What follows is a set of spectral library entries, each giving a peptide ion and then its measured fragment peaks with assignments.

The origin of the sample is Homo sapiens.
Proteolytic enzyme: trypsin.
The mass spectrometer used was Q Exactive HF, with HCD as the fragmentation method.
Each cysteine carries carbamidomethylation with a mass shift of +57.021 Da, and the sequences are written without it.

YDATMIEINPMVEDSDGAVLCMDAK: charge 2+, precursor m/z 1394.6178
110.072 15
126.055 21
136.077 14 Imm-Y
138.055 68
168.066 30
186.077 24
204.087 83
213.607 11
217.195 40
217.218 63
217.240 19
217.767 13
218.151 16 y2+
274.092 18
292.103 15
303.095 67
350.134 18 b3+
366.139 24
401.149 15
417.218 18 int. ATMI
419.157 13 int. DATM
433.173 38 b4-H2O+
446.228 24
451.181 16 b4+
464.218 16 y4+
532.246 19
582.224 21 b5+
583.922 16
624.250 36 y5+
661.287 17
677.298 22 b6-H2O+
695.316 23 b6+
737.334 60 y6+
753.381 14
763.355 13
806.348 34 b7-H2O+
824.350 32 b7+
836.400 24 y7+
869.366 14 y16++
963.510 14
964.462 70 y9+
1119.540 15
1166.510 31 y11+
1167.543 17
1281.563 20 y12+
1282.560 22 y12+ isotope
1410.587 40 y13+
1509.641 17 y14+
1621.836 17
1737.769 100 y16+
1851.808 65 y17+
1854.879 16
1965.886 29
2093.916 19 y19+
2238.081 18
Confidence: 99%

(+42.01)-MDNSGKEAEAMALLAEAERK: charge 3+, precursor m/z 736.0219
101.071 15
102.055 11 Imm-E
104.053 59 Imm-M
110.072 20
112.394 7
120.081 43
129.102 31 y1-H2O+
136.076 32
143.118 7
146.063 15 a1+
147.112 23 y1+
157.134 11 int. AL-CO
159.091 9
173.128 8
174.059 15 b1+
175.119 18
185.129 8 int. AL
199.180 19 int. LL-CO
201.087 9 int. EA
201.123 10
203.084 12 int. AM
213.088 10
227.175 16 int. LL
230.114 7
244.166 13
272.170 7
276.133 7
303.214 9 y2+
303.386 12
303.430 22
312.155 7
372.262 8
408.733 9 y7++
465.274 9 y8++
490.156 9 b4+
501.292 7
502.700 12 b9++
503.212 7
503.294 17 y4+
538.221 38 b10++
575.277 8
603.742 12 b11++
632.337 36 y5+
639.256 22 b12++
662.317 9
703.372 100 y6+
721.861 8
731.348 9
759.359 9
816.457 66 y7+
902.453 7 y17++
929.537 26 y8+
1000.571 21 y9+
1004.398 15 b9+
1005.387 8
1017.007 9 y19++
1042.616 7
1075.438 43 b10+
1131.618 11 y10+
1202.682 9
1215.660 9
1277.511 19 b12+
1316.721 8
2253.640 8
Confidence: 99%

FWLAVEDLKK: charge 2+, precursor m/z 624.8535
101.071 20
102.055 15 Imm-E
104.053 9
110.072 35
120.081 100 Imm-F
129.103 46 y1-H2O+
130.066 9
130.087 17 y1-NH3+
132.081 9
136.076 24
147.113 32 y1+
159.092 24 Imm-W
175.087 51
175.120 17
183.113 10
185.165 9
187.087 12
187.144 10
197.129 8
199.181 45
201.124 17
215.140 13
216.097 9
216.175 10
217.226 10
227.176 16
228.135 8
229.118 11
233.166 21
239.095 11
243.134 9
244.092 12
260.196 9
261.162 15
272.176 9
306.160 41 a2+
310.177 10
334.155 54 b2+
397.147 13
414.176 9
447.237 11 b3+
525.205 35
528.268 10
596.276 10
604.304 9
607.255 9
632.360 8 y5+
662.325 12
717.389 12
731.435 13 y6+
761.381 10
791.406 18
802.469 46 y7+
809.437 13
862.438 10
875.436 9
915.553 65 y8+
917.510 13
938.484 8
988.514 10
1005.554 9
1019.576 12
1020.582 22
1021.589 30
Confidence: 99%